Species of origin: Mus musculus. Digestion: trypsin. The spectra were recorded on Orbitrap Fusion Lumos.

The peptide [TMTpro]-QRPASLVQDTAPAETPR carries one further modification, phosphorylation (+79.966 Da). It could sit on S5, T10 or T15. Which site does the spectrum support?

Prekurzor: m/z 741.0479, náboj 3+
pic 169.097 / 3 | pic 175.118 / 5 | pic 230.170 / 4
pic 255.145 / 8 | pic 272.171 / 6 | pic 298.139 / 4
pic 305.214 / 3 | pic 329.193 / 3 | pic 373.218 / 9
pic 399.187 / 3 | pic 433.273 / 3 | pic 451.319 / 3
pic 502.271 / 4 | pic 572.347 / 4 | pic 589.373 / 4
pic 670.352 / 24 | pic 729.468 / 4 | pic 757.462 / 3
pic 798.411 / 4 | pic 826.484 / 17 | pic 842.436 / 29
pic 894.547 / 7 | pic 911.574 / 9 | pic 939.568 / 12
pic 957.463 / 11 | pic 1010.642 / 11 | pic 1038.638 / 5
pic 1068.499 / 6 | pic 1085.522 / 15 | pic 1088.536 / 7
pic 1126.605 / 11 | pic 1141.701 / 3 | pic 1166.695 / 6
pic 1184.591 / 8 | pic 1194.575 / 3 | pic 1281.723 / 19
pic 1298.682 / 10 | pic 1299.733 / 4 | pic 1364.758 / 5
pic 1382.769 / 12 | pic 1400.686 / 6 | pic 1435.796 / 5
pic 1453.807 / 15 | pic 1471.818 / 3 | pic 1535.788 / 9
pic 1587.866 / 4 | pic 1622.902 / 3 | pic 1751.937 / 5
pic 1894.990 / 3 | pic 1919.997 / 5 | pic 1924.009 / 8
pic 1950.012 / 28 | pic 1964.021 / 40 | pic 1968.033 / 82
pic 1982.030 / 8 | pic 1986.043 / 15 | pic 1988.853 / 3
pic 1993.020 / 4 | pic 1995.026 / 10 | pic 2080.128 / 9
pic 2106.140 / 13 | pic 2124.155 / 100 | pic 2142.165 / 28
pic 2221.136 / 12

The site of modification is S5; the peptide is [TMTpro]-QRPAS[Phospho]LVQDTAPAETPR. ion(s): y8 at 842.436, y9 at 957.463 and y10 at 1085.522 | fits: S5 | does not fit: T10. y6 at 670.352, y8 at 842.436 and y10 at 1085.522 will fit S5 but will not fit T15.

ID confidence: confident
Labelled peaks: y1 (175.118), y2-NH3 (255.145), y2 (272.171), internal PAE (298.139), intact tag (305.214), y3 (373.218), internal PAET (399.187), b1 (433.273), b2-NH3 (572.347), b2 (589.373), y6 (670.352), a4 (729.468), b4 (757.462), b5-H3PO4 (826.484), y8 (842.436), b6-H3PO4 (939.568), y9 (957.463), b7-H3PO4 (1038.638), y10-NH3 (1068.499), y10 (1085.522), b8-H3PO4 (1166.695), y11 (1184.591), b9-H3PO4 (1281.723), b10-H3PO4 (1382.769), b11-H3PO4 (1453.807), precursor (2221.136)